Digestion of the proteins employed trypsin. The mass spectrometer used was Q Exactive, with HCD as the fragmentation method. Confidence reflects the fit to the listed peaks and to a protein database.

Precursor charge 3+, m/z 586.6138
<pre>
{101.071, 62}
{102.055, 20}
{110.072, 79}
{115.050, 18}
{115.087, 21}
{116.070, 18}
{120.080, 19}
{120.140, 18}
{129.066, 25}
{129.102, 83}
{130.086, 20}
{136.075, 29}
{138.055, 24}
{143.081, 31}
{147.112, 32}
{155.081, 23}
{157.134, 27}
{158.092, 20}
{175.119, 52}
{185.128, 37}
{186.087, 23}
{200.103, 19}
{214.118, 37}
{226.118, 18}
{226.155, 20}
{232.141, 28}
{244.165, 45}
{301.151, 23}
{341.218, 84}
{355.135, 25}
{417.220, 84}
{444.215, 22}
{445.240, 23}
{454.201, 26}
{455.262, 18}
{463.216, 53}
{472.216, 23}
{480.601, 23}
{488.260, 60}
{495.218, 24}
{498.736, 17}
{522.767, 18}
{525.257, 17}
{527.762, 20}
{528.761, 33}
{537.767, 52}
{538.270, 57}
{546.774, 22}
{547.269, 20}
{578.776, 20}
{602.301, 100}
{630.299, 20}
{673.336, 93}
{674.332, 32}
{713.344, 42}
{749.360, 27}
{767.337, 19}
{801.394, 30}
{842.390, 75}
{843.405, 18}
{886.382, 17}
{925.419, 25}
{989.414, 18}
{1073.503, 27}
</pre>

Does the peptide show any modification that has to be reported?
Negative.

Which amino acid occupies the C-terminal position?
Arginine (R)

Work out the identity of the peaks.
ion	m/z
y1	175.119
y2	232.141
y4	417.220
y5	488.260
y6	602.301
y7	673.336
y8	801.394
y12	1073.503
b2	115.050
b3	214.118
b4	301.151
b7	472.216
y1-NH3	158.092
y21-NH3^2	842.390
b7-H2O	454.201
internal GGA	186.087
Q immonium	101.071

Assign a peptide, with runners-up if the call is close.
{"GGVSGGGGGVSGGAQANAGQGR": "99%"}

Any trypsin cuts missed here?
It has none.

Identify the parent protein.
LP18708p (nocte, Q9W2U7), residues 857 to 878.